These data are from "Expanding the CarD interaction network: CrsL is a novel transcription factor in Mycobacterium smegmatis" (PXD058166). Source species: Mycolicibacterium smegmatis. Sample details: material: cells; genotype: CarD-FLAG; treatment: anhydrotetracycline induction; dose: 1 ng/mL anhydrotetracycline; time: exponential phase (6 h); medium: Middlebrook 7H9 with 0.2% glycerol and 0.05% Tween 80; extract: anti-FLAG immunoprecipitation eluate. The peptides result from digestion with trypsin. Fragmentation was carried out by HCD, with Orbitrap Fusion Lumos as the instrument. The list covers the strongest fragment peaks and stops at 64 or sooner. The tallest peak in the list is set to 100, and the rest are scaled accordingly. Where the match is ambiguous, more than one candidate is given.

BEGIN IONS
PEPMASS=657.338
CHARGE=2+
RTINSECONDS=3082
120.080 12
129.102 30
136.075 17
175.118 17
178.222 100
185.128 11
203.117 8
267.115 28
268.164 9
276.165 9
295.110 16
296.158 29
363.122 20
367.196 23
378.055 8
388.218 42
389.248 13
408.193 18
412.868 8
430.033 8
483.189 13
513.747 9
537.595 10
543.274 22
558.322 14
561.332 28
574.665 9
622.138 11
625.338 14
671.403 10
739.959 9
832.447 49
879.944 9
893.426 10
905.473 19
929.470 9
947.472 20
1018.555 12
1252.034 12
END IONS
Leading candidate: [Gln->pyro-Glu]-QALADGDVTALTR [0.99]
PTMs: cyclisation to pyroglutamate on the N-terminus | Calculated mass: 1312.6623 Da | Matched intensity: 35% | Bond coverage: 8 of 12
Marked peaks: y1 = 175.118, a3 = 268.164, y2 = 276.165, b3 = 296.158, b4 = 367.196, y7++ = 388.218, y3 = 389.248, y5 = 561.332, y8 = 832.447, y9-H2O = 929.470, y9 = 947.472
Another precursor seems to contribute: M[Oxidation]FLSM[Oxidation]LGIGPSK/2 at m/z 656.83, with b2 = 295.110, b3 = 408.193, y6 = 558.322, y7 = 671.403, y9 = 905.473, y10 = 1018.555